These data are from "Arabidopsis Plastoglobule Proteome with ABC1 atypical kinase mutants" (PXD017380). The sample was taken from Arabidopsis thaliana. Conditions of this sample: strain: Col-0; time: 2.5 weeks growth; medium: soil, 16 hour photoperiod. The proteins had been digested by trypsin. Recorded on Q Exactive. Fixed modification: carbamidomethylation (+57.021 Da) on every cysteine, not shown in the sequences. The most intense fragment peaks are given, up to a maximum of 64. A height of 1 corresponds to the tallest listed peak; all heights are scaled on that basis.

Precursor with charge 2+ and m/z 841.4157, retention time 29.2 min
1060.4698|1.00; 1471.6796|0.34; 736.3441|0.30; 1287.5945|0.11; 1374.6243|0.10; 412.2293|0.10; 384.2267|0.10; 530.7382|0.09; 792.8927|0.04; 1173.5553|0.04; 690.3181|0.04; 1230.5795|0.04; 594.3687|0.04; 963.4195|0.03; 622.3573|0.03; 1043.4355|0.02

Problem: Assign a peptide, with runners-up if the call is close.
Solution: PLPSGGLPGTDNSDQAR (0.99)

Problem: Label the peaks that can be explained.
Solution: 530.7382 y_10^2, 622.3573 b_7, 690.3181 y_6, 736.3441 y_15^2, 792.8927 y_16^2, 963.4195 y_9, 1043.4355 y_10-NH3, 1060.4698 y_10, 1173.5553 y_11, 1230.5795 y_12, 1287.5945 y_13, 1374.6243 y_14, 1471.6796 y_15

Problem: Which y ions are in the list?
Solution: y6, y9, y10, y11, y12, y13, y14, y15 and y16.

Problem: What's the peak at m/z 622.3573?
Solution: m/z 622.3573 is identified as b_7, representing the first 7 residues (PLPSGGL), charge 1+.